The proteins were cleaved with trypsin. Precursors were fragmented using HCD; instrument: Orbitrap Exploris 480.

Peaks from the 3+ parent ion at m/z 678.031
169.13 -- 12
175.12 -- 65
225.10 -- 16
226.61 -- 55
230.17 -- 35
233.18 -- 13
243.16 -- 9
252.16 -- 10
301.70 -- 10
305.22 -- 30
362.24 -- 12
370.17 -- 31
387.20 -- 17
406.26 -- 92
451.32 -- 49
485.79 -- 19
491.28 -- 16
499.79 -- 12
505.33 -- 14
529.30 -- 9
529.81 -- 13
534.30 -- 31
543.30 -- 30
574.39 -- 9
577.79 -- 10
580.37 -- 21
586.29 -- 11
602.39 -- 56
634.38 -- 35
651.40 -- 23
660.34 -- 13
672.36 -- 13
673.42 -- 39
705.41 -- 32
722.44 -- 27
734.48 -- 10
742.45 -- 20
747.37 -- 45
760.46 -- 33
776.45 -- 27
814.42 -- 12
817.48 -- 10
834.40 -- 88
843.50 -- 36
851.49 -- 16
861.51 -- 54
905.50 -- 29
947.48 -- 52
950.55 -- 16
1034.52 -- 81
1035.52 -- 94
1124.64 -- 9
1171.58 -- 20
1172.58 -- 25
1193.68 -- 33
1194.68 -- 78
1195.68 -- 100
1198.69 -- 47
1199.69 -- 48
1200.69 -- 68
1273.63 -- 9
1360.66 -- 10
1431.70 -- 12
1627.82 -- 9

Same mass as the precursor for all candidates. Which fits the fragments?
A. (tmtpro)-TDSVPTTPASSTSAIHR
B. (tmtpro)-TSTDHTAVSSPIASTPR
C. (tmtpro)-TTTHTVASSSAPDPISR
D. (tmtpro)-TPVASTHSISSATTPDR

Select D ((tmtpro)-TPVASTHSISSATTPDR). Matched b and y ion counts: 3 for A, 4 for B, 2 for C and 17 for D.

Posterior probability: 0.99
Peak labels: y10 13C (1035.52) | b1 (406.26) | y8 (834.40) | y10 (1034.52) | b9 13C2 (1200.69) | y1 (175.12) | b3 (602.39) | b6 (861.51) | y9 (947.48) | b9 13C (1199.69) | b9 (1198.69) | y7 (747.37) | b4 (673.42) | b6-H2O (843.50) | b5 (760.46) | y3-NH3 (370.17) | b8-H2O(2+) (534.30) | cleaved tag (305.22) | b8(2+) (543.30) | y11 13C (1172.58) | y11 (1171.58) | b5-H2O (742.45) | y3 (387.20) | int. HS (225.10) | y6 (660.34) | b7(2+) (499.79) | y11(2+) (586.29) | a3 (574.39)